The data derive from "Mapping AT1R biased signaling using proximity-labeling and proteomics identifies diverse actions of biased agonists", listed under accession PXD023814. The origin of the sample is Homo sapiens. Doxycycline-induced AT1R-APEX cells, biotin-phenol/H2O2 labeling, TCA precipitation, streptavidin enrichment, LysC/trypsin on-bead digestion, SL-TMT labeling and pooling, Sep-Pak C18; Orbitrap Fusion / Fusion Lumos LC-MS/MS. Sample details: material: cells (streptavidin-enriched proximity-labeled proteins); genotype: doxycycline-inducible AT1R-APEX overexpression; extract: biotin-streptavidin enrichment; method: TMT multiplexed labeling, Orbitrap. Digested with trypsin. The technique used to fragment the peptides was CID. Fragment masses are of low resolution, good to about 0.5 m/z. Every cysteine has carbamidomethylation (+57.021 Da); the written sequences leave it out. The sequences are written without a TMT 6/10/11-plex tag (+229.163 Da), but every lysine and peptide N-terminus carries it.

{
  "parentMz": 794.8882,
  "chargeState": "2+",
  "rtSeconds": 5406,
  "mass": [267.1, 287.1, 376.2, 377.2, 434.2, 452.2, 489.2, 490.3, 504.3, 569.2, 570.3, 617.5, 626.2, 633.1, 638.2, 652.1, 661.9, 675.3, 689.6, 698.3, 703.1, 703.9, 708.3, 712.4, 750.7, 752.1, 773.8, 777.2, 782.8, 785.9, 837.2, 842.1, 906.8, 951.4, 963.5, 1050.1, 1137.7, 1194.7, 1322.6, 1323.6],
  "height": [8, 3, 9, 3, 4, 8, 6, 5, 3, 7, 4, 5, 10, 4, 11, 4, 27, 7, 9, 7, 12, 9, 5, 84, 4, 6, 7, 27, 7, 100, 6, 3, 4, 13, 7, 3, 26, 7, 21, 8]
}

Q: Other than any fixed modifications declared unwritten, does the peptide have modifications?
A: Modifications to report: none.

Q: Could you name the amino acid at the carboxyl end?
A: F, phenylalanine.

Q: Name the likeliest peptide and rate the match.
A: LFSMENWGGATF (0.99)

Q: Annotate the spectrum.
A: 267.1 = y2, 452.2 = y5, 638.2 = y6, 490.3 = b2, 708.3 = b4, 951.4 = b6, 1137.7 = b7, 1194.7 = b8, 1322.6 = b10, 434.2 = y5-H2O, 785.9 = p-H2O 2+, 1323.6 = b10 isotope